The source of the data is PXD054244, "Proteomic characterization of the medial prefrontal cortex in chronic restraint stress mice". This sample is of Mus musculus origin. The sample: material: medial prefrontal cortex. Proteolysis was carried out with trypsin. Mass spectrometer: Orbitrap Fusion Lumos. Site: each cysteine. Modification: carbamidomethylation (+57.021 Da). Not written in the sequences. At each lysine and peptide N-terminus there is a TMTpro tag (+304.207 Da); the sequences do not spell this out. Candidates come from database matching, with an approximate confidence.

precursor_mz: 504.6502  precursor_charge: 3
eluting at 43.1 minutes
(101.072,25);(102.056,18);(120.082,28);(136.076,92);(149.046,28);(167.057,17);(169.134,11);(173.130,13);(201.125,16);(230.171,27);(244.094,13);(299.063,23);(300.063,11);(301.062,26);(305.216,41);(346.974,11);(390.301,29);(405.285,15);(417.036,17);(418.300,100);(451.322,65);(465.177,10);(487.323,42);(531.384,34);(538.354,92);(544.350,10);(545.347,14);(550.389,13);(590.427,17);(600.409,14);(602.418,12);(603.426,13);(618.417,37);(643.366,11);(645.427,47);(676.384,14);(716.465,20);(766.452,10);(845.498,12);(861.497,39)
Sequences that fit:
1. ISLQDLSK: firm
Modified residues: only the fixed ones
Precursor error: +4.7 ppm
Protein match: Protein phosphatase 1 regulatory subunit 12C (Ppp1r12c, Q3UMT1)
Position in protein: 358-365
Neutral mass: 1510.929 Da
Labelled peaks: immonium Q 101.07, int(SL-CO) 173.13, int(SL) 201.13, int(QD) 244.09, whole tag 305.22, a1+ 390.30, b1+ 418.30, y1+ 451.32, b2-H2O+ 487.32, y2+ 538.35, a3+ 590.43, b3-H2O+ 600.41, b3+ 618.42, b5+ 861.50